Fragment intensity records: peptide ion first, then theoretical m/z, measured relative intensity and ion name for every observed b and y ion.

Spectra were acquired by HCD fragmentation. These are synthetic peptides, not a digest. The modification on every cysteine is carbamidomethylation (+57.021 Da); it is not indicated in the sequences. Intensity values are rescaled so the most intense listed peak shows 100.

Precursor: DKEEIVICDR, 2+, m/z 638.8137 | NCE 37
```text
175.119[55.8] y1
244.129[31.0] b2
290.146[8.2] y2
373.172[31.0] b3
450.177[25.5] y3
502.214[16.5] b4
563.261[47.2] y4
581.300[3.7] y9++
615.298[5.6] b5
662.329[100.0] y5
714.367[2.6] b6
775.413[75.9] y6
904.456[85.4] y7
1033.498[97.5] y8
```

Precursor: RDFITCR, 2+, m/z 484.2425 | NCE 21
```text
175.119[73.1] y1
272.135[100.0] b2
532.288[35.4] b4
549.281[8.9] y4
633.336[37.5] b5
696.350[98.3] y5
793.366[59.7] b6
811.377[55.2] y6
```

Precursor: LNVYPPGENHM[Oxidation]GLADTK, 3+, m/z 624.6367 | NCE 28
```text
147.113[13.0] y1
228.134[33.0] b2
248.160[84.3] y2
327.203[24.3] b3
363.187[6.1] y3
434.225[5.4] y4
444.716[3.5] y8++
490.266[3.7] b4
501.737[5.9] y9++
561.272[3.2] b10++
566.259[1.6] y10++
587.319[15.7] b5
594.769[4.9] y11++
604.330[7.8] y6
634.790[11.2] b11++
643.296[100.0] y12++
691.822[63.3] y13++
751.365[9.6] y7
773.354[13.1] y14++
812.875[14.9] b15++
822.888[16.4] y15++
888.424[14.8] y8
1002.467[2.8] y9
1188.531[4.2] y11
1268.573[2.6] b11
1285.584[20.3] y12
1382.637[1.9] y13
```

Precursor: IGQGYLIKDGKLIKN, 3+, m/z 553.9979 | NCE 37
```text
133.061[28.3] y1
171.113[31.3] b2
261.156[100.0] y2
299.171[10.0] b3
308.213[0.8] y5++
336.724[8.2] y6++
356.193[6.7] b4
374.240[19.1] y3
458.285[11.7] y8++
487.324[12.2] y4
514.827[7.1] y9++
519.256[15.9] b5
571.369[11.3] y10++
587.335[23.6] b11++
632.340[9.5] b6
643.877[7.2] b12++
652.900[6.8] y11++
672.440[18.3] y6
681.411[21.4] y12++
773.951[41.4] y14++
787.467[26.7] y7
915.562[42.2] y8
1028.646[20.8] y9
1141.730[11.7] y10
1173.663[10.7] b11
1286.747[14.4] b12
1304.794[1.8] y11
1361.815[5.0] y12
```